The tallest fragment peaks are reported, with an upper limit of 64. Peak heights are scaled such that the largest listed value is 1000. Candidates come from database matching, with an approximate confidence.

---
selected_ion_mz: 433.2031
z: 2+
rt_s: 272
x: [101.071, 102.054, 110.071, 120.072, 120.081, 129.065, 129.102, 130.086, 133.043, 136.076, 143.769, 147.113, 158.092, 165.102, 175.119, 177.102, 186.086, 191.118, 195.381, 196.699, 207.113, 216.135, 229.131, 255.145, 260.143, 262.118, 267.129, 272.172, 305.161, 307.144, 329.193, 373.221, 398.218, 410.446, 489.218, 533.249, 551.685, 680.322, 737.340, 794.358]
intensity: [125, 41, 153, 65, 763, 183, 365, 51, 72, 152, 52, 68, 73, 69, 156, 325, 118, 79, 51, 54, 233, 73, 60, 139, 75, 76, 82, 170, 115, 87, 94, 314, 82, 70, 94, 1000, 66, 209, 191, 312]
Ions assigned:
a2: 101.071
immonium F: 120.081
b2: 129.065
immonium C(cam): 133.043
a3: 158.092
y1: 175.119
b3: 186.086
y2-NH3: 255.145
int. GGF: 262.118
y4^2: 267.129
y2: 272.172
y3: 373.221
y4: 533.249
y5: 680.322
y6: 737.340
y7: 794.358
Best match: AGGFC[+57.0215]TPR
How sure: 99%
Chemical formula: C36H56N12O11S
Calculated mass: 864.3912 Da
Precursor error: +0.5 ppm
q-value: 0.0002
Observed mass: 864.392 Da
Residues the ladder does not order: none

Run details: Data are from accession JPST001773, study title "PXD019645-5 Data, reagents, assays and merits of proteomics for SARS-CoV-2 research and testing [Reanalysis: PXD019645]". Enzymatic digestion was performed using trypsin. The mass spectrometer used for acquisition was Orbitrap Fusion Lumos.